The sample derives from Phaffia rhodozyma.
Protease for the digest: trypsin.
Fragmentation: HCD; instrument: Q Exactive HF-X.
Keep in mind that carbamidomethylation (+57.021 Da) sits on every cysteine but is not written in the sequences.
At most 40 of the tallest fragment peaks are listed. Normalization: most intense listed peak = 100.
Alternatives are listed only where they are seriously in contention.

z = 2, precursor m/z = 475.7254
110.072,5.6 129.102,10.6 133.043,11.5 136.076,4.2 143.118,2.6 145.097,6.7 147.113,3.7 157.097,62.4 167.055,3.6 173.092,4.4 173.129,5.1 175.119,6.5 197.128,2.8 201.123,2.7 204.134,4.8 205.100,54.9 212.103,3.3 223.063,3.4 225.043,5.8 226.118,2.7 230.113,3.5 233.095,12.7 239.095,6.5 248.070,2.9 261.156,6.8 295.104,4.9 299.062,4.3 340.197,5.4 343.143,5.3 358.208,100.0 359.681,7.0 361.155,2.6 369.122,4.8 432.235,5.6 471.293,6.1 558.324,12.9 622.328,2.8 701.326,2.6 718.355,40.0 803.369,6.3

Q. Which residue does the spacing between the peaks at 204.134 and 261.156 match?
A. The separation is 57.022, consistent with glycine (G) at residue mass 57.021.

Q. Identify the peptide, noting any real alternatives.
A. TMCSIPGGK (very strong)

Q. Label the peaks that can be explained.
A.
* 129.102 = y1-H2O
* 133.043 = C(cam) immonium
* 147.113 = y1
* 173.129 = internal SI-CO
* 201.123 = internal SI
* 204.134 = y2
* 205.100 = a2
* 212.103 = internal PGG
* 233.095 = b2
* 248.070 = internal CS
* 261.156 = y3
* 340.197 = y4-H2O
* 343.143 = internal CSI-H2O
* 358.208 = y4
* 359.681 = y7^2
* 361.155 = internal CSI
* 471.293 = y5
* 558.324 = y6
* 701.326 = y7-NH3
* 718.355 = y7

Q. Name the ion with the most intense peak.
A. m/z 358.208 is y4: the last 4 residues (PGGK), charge 1+.

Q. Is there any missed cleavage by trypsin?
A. It has none.